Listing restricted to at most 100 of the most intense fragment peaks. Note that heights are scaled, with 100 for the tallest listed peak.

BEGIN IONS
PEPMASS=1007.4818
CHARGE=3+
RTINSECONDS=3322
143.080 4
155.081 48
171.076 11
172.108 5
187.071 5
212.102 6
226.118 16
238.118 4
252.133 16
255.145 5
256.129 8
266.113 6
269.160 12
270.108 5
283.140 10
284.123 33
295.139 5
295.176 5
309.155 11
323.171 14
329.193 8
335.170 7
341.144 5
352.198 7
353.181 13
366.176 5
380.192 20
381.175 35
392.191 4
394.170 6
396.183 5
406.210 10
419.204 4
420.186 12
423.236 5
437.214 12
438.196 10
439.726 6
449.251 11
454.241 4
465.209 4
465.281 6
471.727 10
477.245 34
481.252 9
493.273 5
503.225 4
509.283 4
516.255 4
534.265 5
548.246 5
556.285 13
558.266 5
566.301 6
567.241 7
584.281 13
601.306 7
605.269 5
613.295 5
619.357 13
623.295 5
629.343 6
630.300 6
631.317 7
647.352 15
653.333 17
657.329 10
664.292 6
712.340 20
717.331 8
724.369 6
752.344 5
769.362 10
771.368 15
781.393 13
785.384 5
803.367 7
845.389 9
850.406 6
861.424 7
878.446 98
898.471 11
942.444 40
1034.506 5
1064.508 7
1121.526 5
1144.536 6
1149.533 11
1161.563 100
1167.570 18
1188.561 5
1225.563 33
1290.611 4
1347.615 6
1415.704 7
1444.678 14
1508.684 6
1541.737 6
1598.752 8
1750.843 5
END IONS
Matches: {"GLPGPPGAPGPQGFQGPPGEPGEPGASGPM(+15.99)GPR": "20%", "GLPGPPGAPGPQGFQGPPGEPGEPGASGP(+15.99)MGPR": "15%"}
The fragments leave the site open.
Identified fragments under the best match:
255.15,y2-NH3
329.19,y3
439.73,y10-CH4SO++
471.73,y10++
509.28,y5-CH4SO
566.30,y6-CH4SO
613.30,y13++
619.36,a8
629.34,b8-H2O
630.30,y6
647.35,b8
653.33,y7-CH4SO
717.33,y7
724.37,y8-CH4SO
771.37,y17-CH4SO++
781.39,y9-CH4SO
803.37,y17++
845.39,y9
878.45,y10-CH4SO
898.47,b11
942.44,y10
1064.51,y12-CH4SO
1161.56,y13-CH4SO
1225.56,y13
1290.61,y14-CH4SO
1415.70,b16
1444.68,y16-CH4SO
1508.68,y16
1541.74,y17-CH4SO
1598.75,y18-CH4SO

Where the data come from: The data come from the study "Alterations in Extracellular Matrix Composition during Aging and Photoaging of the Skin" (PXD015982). The sample material stems from Homo sapiens. Recorded for this sample: material: skin, hip; extract: insoluble ECM fraction (CNBr digest). Cleaved with trypsin. Data acquired on LTQ Orbitrap Velos.